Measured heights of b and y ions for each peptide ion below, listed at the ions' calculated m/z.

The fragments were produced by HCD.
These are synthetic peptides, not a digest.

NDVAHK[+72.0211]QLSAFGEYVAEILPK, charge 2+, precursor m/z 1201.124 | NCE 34
147.113;25 y(1)
230.077;11 b(2)
244.166;100 y(2)
329.146;12 b(3)
357.250;24 y(3)
400.183;9 b(4)
470.334;6 y(4)
537.242;27 b(5)
599.376;5 y(5)
670.413;7 y(6)
670.833;8 b(12)^2
735.355;31 b(13)^2
737.358;29 b(6)
816.886;11 b(14)^2
865.416;28 b(7)
866.420;10 b(15)^2
978.500;29 b(8)
1065.532;16 b(9)
1136.569;19 b(10)
1265.678;5 y(11)
1283.638;16 b(11)
1340.659;7 b(12)
1423.747;11 y(13)
1469.702;18 b(13)
1632.765;10 b(14)
1731.834;5 b(15)
1931.913;7 b(17)

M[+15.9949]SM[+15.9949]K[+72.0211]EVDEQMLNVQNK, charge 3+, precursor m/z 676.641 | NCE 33
147.113;64 y(1)
235.075;13 b(2)
261.156;46 y(2)
382.110;31 b(3)
389.214;42 y(3)
405.672;8 b(6)^2
463.186;12 b(7)^2
488.283;61 y(4)
527.707;13 b(8)^2
582.226;44 b(4)
602.326;100 y(5)
711.269;98 b(5)
715.410;94 y(6)
810.337;52 b(6)
846.450;63 y(7)
925.364;44 b(7)
974.509;74 y(8)
1182.465;14 b(9)

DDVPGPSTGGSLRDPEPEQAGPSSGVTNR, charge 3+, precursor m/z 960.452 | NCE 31
175.119;35 y(1)
231.061;34 b(2)
317.169;2 y(6)^2
330.130;12 b(3)
390.210;3 y(3)
409.212;2 y(8)^2
427.182;9 b(4)
437.723;19 y(9)^2
473.241;5 y(10)^2
537.270;2 y(11)^2
546.299;7 y(5)
581.257;6 b(6)
633.331;13 y(6)
650.318;51 y(13)^2
720.363;6 y(7)
763.366;17 y(15)^2
817.416;28 y(8)
839.389;19 b(17)^2
874.438;53 y(9)
898.930;7 y(17)^2
945.475;12 y(10)
998.988;1 y(19)^2
1027.499;12 y(20)^2
1031.969;4 b(21)^2
1056.009;69 y(21)^2
1073.533;5 y(11)
1106.533;34 y(22)^2
1150.049;7 y(23)^2
1198.575;25 y(24)^2
1202.576;2 y(12)
1227.086;73 y(25)^2
1275.613;100 y(26)^2
1299.629;10 y(13)
1525.724;5 y(15)
1580.719;4 b(16)

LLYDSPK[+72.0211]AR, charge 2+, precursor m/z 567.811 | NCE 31
175.119;62 y(1)
227.175;43 b(2)
246.156;6 y(2)
272.166;9 y(4)^2
315.682;6 y(5)^2
390.239;1 b(3)
446.272;2 y(3)
511.269;1 y(8)^2
543.325;27 y(4)
592.298;2 b(5)
630.357;58 y(5)
745.384;54 y(6)
908.447;100 y(7)
1021.531;11 y(8)

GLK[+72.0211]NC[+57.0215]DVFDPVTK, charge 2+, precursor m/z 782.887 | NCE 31
147.113;16 y(1)
171.113;16 b(2)
248.160;34 y(2)
347.229;3 y(3)
371.229;31 b(3)
380.668;1 b(6)^2
403.226;2 y(7)^2
444.282;100 y(4)
485.272;5 b(4)
559.309;27 y(5)
597.777;1 y(10)^2
609.777;1 b(10)^2
706.377;23 y(6)
754.377;1 y(12)^2
805.445;13 y(7)
859.398;1 b(7)
920.472;15 y(8)
1006.466;1 b(8)
1121.493;2 b(9)
1194.546;1 y(10)

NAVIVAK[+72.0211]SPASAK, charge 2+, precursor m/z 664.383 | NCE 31
147.113;63 y(1)
186.087;6 b(2)
218.150;100 y(2)
285.156;11 b(3)
376.219;3 y(4)
398.240;2 b(4)
473.272;4 y(5)
560.304;3 y(6)
760.420;1 y(7)
831.457;7 y(8)
930.525;2 y(9)
1043.609;5 y(10)

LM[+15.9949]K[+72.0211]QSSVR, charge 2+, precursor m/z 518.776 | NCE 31
175.119;27 y(1)
261.127;16 b(2)
274.187;3 y(2)
295.154;1 b(4)^2
361.219;10 y(3)
388.717;14 y(6)^2
448.251;29 y(4)
461.243;6 b(3)
462.234;36 y(7)^2
576.310;38 y(5)
589.301;3 b(4)
676.333;2 b(5)
776.426;100 y(6)
862.434;1 b(7)
923.461;12 y(7)

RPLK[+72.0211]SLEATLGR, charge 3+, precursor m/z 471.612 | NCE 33
175.119;42 y(1)
223.640;2 y(4)^2
232.140;35 y(2)
254.161;17 b(2)
284.184;14 b(4)^2
327.700;14 b(5)^2
345.224;37 y(3)
367.245;35 b(3)
384.242;3 b(6)^2
446.272;52 y(4)
448.764;5 b(7)^2
517.309;100 y(5)
567.361;28 b(4)
646.352;98 y(6)
654.393;79 b(5)
759.436;12 y(7)
767.477;34 b(6)
846.468;14 y(8)
896.520;25 b(7)
967.557;4 b(8)

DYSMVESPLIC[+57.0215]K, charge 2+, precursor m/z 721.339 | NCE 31
147.113;64 y(1)
279.098;74 b(2)
307.143;100 y(2)
366.130;67 b(3)
420.228;40 y(3)
497.170;7 b(4)
533.312;11 y(4)
538.778;5 y(9)^2
630.364;56 y(5)
663.825;2 y(11)^2
717.396;61 y(6)
812.313;4 b(7)
846.439;52 y(7)
945.507;73 y(8)
1022.450;3 b(9)
1076.548;6 y(9)
1135.534;5 b(10)
1163.580;33 y(10)

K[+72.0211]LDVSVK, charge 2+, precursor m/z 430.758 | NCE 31
147.113;57 y(1)
246.181;17 y(2)
314.207;18 b(2)
330.700;1 y(6)^2
333.213;25 y(3)
429.234;29 b(3)
432.282;21 y(4)
528.303;4 b(4)
547.309;100 y(5)
615.335;8 b(5)
660.393;48 y(6)
714.403;2 b(6)